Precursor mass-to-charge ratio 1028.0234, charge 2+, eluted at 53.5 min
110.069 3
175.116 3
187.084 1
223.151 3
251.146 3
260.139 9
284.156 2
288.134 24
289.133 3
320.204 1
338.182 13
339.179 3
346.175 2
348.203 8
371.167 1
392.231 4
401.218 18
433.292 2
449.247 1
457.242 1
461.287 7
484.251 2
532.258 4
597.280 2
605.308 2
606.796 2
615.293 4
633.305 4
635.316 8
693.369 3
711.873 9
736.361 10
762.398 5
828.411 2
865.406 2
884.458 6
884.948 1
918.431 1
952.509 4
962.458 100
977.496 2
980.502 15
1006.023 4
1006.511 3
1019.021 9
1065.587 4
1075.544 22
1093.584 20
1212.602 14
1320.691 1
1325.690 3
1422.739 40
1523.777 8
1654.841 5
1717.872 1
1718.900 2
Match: TWLMTPLHIPETPAEYR (confidence 0.99)
PTMs: none
Molecular formula: C95H143N23O26S
From protein: Putative nuclease HARBI1 (HARBI1, Q96MB7)
Position in protein: 232-248
Fragment matches:
110.069 Imm-H
175.116 y1
260.139 a2
288.134 b2
338.182 y2
348.203 PLH internal
401.218 b3
461.287 PLHI internal
532.258 b4
605.308 a5
606.796 y10^2
615.293 b5-H2O
633.305 b5
635.316 y5
711.873 y12^2
736.361 y6
762.398 y13^2
865.406 y7
884.458 y15^2
952.509 a8
962.458 y8
977.496 y16^2
980.502 b8
1019.021 precursor-H2O^2
1065.587 a9
1075.544 y9
1093.584 b9
1212.602 y10
1325.690 y11
1422.739 y12
1523.777 y13
1654.841 y14
1717.872 b15

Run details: Species: Homo sapiens. Protease used: trypsin. MS/MS fragmentation: HCD.